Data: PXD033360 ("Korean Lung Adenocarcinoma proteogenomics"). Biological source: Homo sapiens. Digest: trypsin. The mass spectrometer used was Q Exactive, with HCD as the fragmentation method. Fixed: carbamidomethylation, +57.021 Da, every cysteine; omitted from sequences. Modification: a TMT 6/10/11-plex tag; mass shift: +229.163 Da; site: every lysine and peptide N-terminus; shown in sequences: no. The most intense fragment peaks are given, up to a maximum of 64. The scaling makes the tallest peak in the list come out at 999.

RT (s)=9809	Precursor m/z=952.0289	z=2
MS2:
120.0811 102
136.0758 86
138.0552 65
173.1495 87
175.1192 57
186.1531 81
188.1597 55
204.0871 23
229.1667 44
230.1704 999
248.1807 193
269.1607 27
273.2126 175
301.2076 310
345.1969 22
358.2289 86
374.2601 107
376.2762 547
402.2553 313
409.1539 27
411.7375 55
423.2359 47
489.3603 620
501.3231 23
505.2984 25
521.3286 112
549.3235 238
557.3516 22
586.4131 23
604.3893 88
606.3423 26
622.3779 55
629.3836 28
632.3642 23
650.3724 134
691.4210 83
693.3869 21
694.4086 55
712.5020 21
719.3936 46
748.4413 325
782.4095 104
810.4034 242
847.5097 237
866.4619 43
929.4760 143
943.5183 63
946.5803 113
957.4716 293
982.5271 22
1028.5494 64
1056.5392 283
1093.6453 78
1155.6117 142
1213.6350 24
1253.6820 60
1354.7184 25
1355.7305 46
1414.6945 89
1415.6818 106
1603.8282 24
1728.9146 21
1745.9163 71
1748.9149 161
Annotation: 120.0811 (F immonium), 230.1704 (cleaved tag), 273.2126 (a1), 301.2076 (b1), 374.2601 (a2), 376.2762 (y1), 402.2553 (b2), 409.1539 (FTC internal), 489.3603 (y2), 521.3286 (a3), 549.3235 (b3), 604.3893 (y3), 622.3779 (a4), 632.3642 (b4-H2O), 650.3724 (b4), 691.4210 (y4), 748.4413 (y5), 782.4095 (a5), 810.4034 (b5), 847.5097 (y6), 929.4760 (a6), 943.5183 (precursor-NH3++), 946.5803 (y7), 957.4716 (b6), 1028.5494 (a7), 1056.5392 (b7), 1093.6453 (y8), 1155.6117 (b8), 1253.6820 (y9), 1354.7184 (y10), 1414.6945 (b11)
Candidates: {"ATFTCFVVGSDLK": "highly likely"}
Chemical formula: C81[13C]8H141N17[15N]2O24S
Calculated mass: 1902.0327 Da
Error: +5.6 ppm
Matched intensity: 78%
Cleavages seen: 12 of 12
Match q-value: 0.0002
Measured neutral mass: 1902.043 Da
Order not shown by the fragments: none